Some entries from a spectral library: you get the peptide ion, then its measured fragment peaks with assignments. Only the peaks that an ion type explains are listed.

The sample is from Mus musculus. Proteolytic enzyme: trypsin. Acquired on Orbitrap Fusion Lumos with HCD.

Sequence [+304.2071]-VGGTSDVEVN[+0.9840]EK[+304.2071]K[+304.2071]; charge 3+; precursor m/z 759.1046
(451.320 100) [y_1] (404.282 92) [b_1] (564.350 88) [y_4++] (506.835 87) [y_3++] (821.432 80) [b_6]
(1049.547 78) [b_8] (305.215 77) [whole tag] (1263.635 64) [b_10] (1148.613 59) [b_9] (1127.689 48) [y_4]
(936.512 45) [y_12++] (920.503 42) [b_7]
Est. probability: 0.98

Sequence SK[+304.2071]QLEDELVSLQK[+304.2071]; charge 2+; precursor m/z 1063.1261
(451.321 100) [y_1] (1005.556 81) [b_6] (779.499 68) [y_4] (648.398 57) [b_3] (1247.686 44) [b_8]
(579.382 42) [y_2] (1134.597 41) [b_7] (520.343 41) [b_2] (305.215 40) [whole tag] (878.564 38) [y_5]
(1347.752 37) [b_9 isotope] (890.527 33) [b_5] (1346.751 33) [b_9] (761.484 27) [b_4] (692.467 25) [y_3]
(991.649 20) [y_6] (1120.688 19) [y_7] (1434.778 19) [b_10 isotope] (1219.685 18) [a_8] (1433.776 17) [b_10]
(562.354 14) [y_2-NH3]
Est. probability: 0.99